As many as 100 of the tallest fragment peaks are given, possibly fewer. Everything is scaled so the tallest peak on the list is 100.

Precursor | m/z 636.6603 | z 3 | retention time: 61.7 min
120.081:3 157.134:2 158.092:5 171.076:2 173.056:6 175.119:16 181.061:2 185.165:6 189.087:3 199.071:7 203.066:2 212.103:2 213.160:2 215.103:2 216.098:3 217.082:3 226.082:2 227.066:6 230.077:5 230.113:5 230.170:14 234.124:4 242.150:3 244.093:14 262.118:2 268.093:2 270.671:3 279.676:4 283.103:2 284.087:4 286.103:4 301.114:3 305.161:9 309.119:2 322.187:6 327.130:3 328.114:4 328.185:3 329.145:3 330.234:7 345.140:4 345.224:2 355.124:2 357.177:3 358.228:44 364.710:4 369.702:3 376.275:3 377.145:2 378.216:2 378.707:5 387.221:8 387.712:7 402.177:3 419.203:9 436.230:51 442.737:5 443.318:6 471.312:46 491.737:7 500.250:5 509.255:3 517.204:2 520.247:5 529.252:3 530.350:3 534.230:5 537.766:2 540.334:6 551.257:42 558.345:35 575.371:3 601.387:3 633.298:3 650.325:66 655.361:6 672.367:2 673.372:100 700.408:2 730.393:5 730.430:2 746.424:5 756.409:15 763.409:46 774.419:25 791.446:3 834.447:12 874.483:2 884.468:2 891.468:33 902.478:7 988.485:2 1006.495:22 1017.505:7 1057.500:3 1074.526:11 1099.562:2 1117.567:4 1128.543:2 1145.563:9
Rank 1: (+229.16)-QLSDTQDGALVDNFR
Estimated confidence: secure
Modified residues: a TMT 6/10/11-plex tag on the N-terminus | Monoisotopic mass: 1906.9588 Da | Share of listed intensity explained: 85% | Backbone bonds with an ion: 14 of 14 | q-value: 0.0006 | Residues the ladder does not order: none
Fragment ions:
  673.37 b4
  650.33 y5
  436.23 y3
  471.31 b2
  763.41 y6
  358.23 b1
  551.26 y4
  558.35 b3
  891.47 y8
  774.42 b5
  1006.50 y9
  175.12 y1
  756.41 b5-H2O
  230.17 tag ion
  244.09 int. QD
  834.45 y7
  1074.53 b8
  419.20 y3-NH3
  1145.56 b9
  305.16 y2-NH3
  1017.51 b7
  199.07 int. DT-H2O
  330.23 a1
  902.48 b6
  322.19 y2
  655.36 b4-H2O
  540.33 b3-H2O
  443.32 a2
  173.06 int. DG
  185.17 int. LV-CO
  534.23 y4-NH3
  746.42 a5
  230.08 int. DN
  158.09 y1-NH3
  230.11 int. TQ
  1117.57 a9
  234.12 int. NF-CO
  345.14 int. DTQ
  329.15 int. VDN
  530.35 a3
  327.13 int. DTQ-H2O
  120.08 immonium F
  216.10 int. QD-CO
  217.08 int. DT
  633.30 y5-NH3
  328.19 int. LVD
  242.15 int. GAL
  189.09 int. DT-CO
  1057.50 b8-NH3
  301.11 int. QDG
  357.18 int. DGAL
  212.10 int. TQ-H2O
  262.12 int. NF
  213.16 int. LV
  203.07 int. SD
  874.48 a6
  988.49 y9-H2O
  1128.54 b9-NH3
  377.15 int. DNF
  215.10 int. VD
  884.47 b6-H2O

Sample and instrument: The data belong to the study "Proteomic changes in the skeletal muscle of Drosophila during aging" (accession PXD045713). Organism(s): Drosophila melanogaster. Conditions of this sample: run type: fraction series; strain: w1118; material: thorax (skeletal muscle), male; mixed conditions: age 1 week and 8 weeks; fraction: 7. Digestion enzyme: trypsin. For these measurements the instrument was Orbitrap Fusion and fragmentation was done by HCD.